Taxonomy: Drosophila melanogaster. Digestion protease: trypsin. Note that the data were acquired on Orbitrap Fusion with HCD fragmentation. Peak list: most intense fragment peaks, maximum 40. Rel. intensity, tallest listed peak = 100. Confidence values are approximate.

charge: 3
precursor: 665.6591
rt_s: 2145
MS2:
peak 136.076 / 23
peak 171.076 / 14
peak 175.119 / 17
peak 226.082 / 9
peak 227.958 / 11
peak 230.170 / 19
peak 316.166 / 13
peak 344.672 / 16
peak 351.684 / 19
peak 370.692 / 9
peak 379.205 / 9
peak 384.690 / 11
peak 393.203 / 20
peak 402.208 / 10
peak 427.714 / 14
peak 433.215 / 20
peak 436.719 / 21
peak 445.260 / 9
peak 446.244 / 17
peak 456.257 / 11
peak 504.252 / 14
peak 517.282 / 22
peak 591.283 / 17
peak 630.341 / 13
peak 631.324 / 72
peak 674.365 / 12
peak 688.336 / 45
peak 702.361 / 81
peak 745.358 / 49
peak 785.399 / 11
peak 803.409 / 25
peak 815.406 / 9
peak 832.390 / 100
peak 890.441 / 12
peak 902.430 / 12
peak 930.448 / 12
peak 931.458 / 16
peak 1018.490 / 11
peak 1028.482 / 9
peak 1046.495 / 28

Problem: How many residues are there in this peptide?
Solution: 19 residues long.

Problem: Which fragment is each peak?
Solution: 175.119 = y1, 230.170 = tag ion, 344.672 = y7^2, 433.215 = y4, 446.244 = b2, 504.252 = y5, 517.282 = b3, 591.283 = y6, 631.324 = b4, 674.365 = a5, 688.336 = y7, 702.361 = b5, 745.358 = y8, 785.399 = b6-H2O, 803.409 = b6, 832.390 = y9, 890.441 = b7, 931.458 = y10, 1018.490 = y11, 1046.495 = b9-H2O

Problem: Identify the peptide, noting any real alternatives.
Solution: [+229.1629]-SEANATSSSVSGPSAGNSR (high)

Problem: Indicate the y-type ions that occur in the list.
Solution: y1, y4, y5, y6, y7, y8, y9, y10 and y11.